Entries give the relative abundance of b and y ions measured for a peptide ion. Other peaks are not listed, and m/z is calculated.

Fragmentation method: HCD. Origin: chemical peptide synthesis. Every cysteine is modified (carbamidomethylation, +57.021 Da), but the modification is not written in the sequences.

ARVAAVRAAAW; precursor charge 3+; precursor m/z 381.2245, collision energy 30
-----
205.0972   34 = y1+
228.1455   5 = b2+
276.1343   5 = y2+
327.2139   3 = b3+
362.7325   25 = b7++
398.2510   23 = b4+
433.7696   70 = b9++
469.2881   100 = b5+
568.3566   5 = b6+
574.3096   3 = y5+
673.3780   1 = y6+
744.4152   2 = y7+
866.5319   5 = b9+
-----

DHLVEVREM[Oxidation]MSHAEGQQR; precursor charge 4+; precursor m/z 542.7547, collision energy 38
-----
175.1190   30 = y1+
253.0931   100 = b2+
303.1775   5 = y2+
366.1772   26 = b3+
413.2017   12 = y7++
425.2325   2 = b7++
431.2361   3 = y3+
456.7177   4 = y8++
465.2456   5 = b4+
488.2576   42 = y4+
489.7538   3 = b8++
525.5769   6 = y13+++
563.2715   7 = b9++
594.2882   5 = b5+
601.6140   6 = y15+++
617.3002   48 = y5+
628.7917   3 = b10++
639.3086   6 = y16+++
672.3077   5 = b11++
688.3373   53 = y6+
825.3962   6 = y7+
852.3831   3 = y14++
912.4282   2 = y8+
-----

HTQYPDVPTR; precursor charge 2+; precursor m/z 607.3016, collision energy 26
-----
175.1190   9 = y1+
239.1139   86 = b2+
367.1725   14 = b3+
373.2194   9 = y3+
472.2878   100 = y4+
530.2358   32 = b4+
538.7722   5 = y9++
684.3675   68 = y6+
742.3155   55 = b6+
841.3839   9 = b7+
847.4308   45 = y7+
975.4894   95 = y8+
1076.5371   55 = y9+
-----